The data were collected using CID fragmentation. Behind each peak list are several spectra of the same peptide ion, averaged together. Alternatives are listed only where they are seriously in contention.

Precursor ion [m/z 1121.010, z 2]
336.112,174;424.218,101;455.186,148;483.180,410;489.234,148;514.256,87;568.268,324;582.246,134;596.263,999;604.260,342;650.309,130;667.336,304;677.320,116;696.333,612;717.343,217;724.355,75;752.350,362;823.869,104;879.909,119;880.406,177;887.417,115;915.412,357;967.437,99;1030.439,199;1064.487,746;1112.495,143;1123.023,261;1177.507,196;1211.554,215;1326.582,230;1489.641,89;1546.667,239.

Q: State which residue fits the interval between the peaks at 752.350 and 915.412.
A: A difference of 163.062 is observed; it matches tyrosine (Y), residue mass 163.063.

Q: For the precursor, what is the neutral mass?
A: The neutral mass is 2240.005 Da, from (m/z − 1.00728) × 2.

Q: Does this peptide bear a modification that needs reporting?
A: No modification to report.

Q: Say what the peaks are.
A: 489.234 -> y4; 604.260 -> y5; 717.343 -> y6; 880.406 -> y7; 967.437 -> y8; 1064.487 -> y9; 1211.554 -> y10; 1326.582 -> y11; 1489.641 -> y12; 1546.667 -> y13; 879.909 -> y15++; 336.112 -> b3; 483.180 -> b4; 596.263 -> b5; 752.350 -> b7; 915.412 -> b8; 1030.439 -> b9; 1177.507 -> b10; 677.320 -> b6-H2O; 455.186 -> a4; 568.268 -> a5; 724.355 -> a7; 887.417 -> a8; 424.218 -> int. YFL

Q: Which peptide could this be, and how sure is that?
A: GDYFLVGYDFPSYIDAQDR (0.99)